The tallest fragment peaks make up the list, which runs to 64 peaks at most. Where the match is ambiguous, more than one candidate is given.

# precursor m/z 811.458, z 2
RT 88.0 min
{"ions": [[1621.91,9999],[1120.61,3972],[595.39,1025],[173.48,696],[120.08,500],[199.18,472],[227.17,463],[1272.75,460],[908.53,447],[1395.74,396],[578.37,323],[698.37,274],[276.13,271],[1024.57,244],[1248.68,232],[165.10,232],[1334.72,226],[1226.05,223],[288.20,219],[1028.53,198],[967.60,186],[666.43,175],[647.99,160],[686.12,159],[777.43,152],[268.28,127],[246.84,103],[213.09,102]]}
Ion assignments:
m/z 288.20: y2
m/z 595.39: y5
m/z 666.43: y6
m/z 908.53: y8
m/z 1120.61: y10
m/z 1248.68: y11
m/z 1395.74: y12
m/z 698.37: y12 2+
m/z 227.17: b2
m/z 1334.72: b12
m/z 578.37: y5-NH3
m/z 199.18: a2
m/z 1621.91: p
m/z 120.08: Imm-F
Likeliest peptide: LLFQPDQNAPPIRL (very high)
Mods: none; Formula: C75H120N20O20; Cleavages seen: 7 of 13; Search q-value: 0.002; Source protein: Kinesin-like protein KIF23 (KIF23, Q02241); Residues: 794-807; Organism: Homo sapiens; Precursor neutral mass: 1620.901 Da; Order not fixed by the main ion series: P5-D6, Q7-N8, P10-I12, R13-L14

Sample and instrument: The sample derives from Homo sapiens. Conditions of this sample: run type: fraction series; strain: SK-N-MC expressing HLA-A*02:01; material: cells; health: Ewing sarcoma; treatment: untreated; extract: HLA class I peptides (bb7.2 immunoprecipitation); fraction: 4. Note that the peptides were measured with no protease digestion. Instrument used: Orbitrap Fusion.